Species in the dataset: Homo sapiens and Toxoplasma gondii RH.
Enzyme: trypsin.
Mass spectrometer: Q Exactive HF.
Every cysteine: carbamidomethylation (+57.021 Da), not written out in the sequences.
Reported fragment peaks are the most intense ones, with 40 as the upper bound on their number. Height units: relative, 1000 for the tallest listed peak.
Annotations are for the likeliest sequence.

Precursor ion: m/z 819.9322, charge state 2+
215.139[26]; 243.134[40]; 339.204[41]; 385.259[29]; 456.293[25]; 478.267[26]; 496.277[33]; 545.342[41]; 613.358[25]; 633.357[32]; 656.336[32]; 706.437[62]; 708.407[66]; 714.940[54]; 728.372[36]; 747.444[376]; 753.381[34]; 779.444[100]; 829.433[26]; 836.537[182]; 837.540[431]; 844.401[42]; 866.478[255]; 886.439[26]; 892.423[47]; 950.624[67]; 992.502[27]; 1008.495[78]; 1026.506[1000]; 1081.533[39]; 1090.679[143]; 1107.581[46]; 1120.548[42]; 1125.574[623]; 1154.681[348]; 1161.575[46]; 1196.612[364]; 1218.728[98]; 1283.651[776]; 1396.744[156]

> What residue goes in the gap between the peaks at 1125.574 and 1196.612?
Gap 71.038: alanine (A), residue mass 71.037.

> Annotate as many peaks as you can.
545.342 -> y5, 708.407 -> y6 +Y, 779.444 -> y7 +A, 866.478 -> y8 +S, 1026.506 -> y9 +C, 1125.574 -> y10 +V, 1196.612 -> y11 +A, 1283.651 -> y12 +S, 243.134 -> b2 +EL, 613.358 -> b6, 1008.495 -> y9-H2O, 496.277 -> b5-H2O, 215.139 -> a2

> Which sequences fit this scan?
ELLSAVCSAYSGLLR
Estimated confidence: confident

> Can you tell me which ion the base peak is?
You are looking at y9 at m/z 1026.506, which corresponds to the last 9 residues (CSAYSGLLR), charge 1+.

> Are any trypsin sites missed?
It has none.

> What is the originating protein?
Uncharacterized protein (BN1205_106920, B9QM74, Toxoplasma gondii), residues 236 to 250.

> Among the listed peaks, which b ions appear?
b2 and b6.